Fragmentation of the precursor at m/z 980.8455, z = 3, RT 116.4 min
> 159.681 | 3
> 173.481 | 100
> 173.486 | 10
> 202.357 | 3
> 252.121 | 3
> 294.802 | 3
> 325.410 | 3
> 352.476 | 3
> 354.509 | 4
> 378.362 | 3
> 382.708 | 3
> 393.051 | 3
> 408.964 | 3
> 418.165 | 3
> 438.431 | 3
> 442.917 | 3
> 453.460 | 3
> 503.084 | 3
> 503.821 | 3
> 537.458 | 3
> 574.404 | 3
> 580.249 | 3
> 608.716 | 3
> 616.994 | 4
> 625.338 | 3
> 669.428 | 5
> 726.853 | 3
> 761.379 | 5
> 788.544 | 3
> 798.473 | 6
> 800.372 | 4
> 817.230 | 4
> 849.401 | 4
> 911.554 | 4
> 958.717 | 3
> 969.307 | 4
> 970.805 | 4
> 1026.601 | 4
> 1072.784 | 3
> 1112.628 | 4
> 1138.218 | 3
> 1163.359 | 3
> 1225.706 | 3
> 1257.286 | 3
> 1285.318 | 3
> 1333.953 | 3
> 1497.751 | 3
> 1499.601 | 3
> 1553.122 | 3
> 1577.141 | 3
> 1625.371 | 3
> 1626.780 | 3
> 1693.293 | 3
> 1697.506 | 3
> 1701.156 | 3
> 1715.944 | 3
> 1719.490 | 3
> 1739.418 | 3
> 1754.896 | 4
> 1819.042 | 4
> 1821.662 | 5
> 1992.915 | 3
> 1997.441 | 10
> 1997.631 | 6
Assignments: y7 (669.43) | y8 (798.47) | y9 (911.55) | y11 (1112.63) | y12 (1225.71) | b7 (761.38)
Best hit: VGYLAQEPELNDGETVLSNIEPALAAVK (low)

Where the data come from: The sample is from Chlamydomonas reinhardtii. Sample conditions: material: soluble secretome of mating gametes; extract: SDS-PAGE gel slice, tryptic digest. Protease: trypsin. The instrument in this experiment was Orbitrap Fusion; ions were fragmented by HCD.